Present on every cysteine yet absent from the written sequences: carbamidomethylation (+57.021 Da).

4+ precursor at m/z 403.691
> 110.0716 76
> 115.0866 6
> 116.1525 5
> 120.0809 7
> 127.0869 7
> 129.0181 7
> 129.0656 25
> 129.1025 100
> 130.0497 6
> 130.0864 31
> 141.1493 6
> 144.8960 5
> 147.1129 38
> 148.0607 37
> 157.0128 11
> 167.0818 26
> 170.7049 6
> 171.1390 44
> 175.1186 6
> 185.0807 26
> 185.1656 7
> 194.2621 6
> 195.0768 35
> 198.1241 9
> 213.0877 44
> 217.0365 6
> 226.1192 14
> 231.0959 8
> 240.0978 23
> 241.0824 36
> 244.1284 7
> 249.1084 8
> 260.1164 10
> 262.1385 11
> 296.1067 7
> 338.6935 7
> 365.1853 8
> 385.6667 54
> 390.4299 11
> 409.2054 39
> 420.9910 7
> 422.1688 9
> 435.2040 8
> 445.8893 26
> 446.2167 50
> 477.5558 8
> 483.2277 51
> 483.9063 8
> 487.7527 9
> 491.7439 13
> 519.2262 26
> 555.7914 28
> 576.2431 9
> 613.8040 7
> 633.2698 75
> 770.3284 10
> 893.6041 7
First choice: EEQN(+0.98)KLVHGGPCDK - 60%; alternatively EEQ(+0.98)NKLVHGGPCDK - 40%
Positional isomers that this scan does not fully resolve.
Protein match: Kallikrein-6 (KLK6, Q92876) | Residues: 17-30 | Taxon: Homo sapiens | Precursor neutral mass: 1610.735 Da
Matched peaks (first sequence): {"imm H": 110.0716, "y1-H2O": 129.1025, "y1-NH3": 130.0864, "y1": 147.1129, "a2": 231.0959, "b2-H2O": 241.0824, "y2-H2O": 244.1284, "y4²⁺": 260.1164, "y2": 262.1385, "b10³⁺": 365.1853, "y7²⁺": 385.6667, "y11³⁺": 409.2054, "y3": 422.1688, "y8²⁺": 435.2040, "y9-NH3²⁺": 483.2277, "y9²⁺": 491.7439, "y4": 519.2262, "y10²⁺": 555.7914, "y5": 576.2431, "y6": 633.2698, "y7": 770.3284}

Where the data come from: organism=Homo sapiens. These are HCD spectra.